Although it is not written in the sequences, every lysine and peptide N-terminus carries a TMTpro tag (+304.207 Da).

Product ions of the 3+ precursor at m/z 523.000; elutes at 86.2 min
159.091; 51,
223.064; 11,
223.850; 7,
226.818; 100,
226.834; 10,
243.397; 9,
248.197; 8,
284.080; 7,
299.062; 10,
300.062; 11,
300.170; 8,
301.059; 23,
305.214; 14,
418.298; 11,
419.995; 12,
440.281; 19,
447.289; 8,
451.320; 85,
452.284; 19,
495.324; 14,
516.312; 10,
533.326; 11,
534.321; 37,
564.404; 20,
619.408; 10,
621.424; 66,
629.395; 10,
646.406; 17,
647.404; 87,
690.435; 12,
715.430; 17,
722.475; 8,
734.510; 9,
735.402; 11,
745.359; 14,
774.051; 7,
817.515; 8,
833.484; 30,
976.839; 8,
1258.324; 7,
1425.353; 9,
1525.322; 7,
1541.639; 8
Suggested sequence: AASLWLGLK (prob. 0.99)
Mods: only the fixed ones | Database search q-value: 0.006 | Protein's organism: Bdellovibrio bacteriovorus
Annotated peaks:
159.091  immonium W
300.170  int(LW)
305.214  cleaved tag
447.289  b2
451.320  y1
452.284  y5-NH3^2
516.312  b3-H2O
534.321  b3
564.404  y2
619.408  a4
621.424  y3
629.395  b4-H2O
647.404  b4
734.510  y4
833.484  b5

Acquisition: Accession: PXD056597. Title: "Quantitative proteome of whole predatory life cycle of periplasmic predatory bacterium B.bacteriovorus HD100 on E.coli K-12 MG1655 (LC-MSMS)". The sample comes from Bdellovibrio bacteriovorus HD100. Protease for the digest: trypsin. What were the spectra measured on? Orbitrap Fusion Lumos.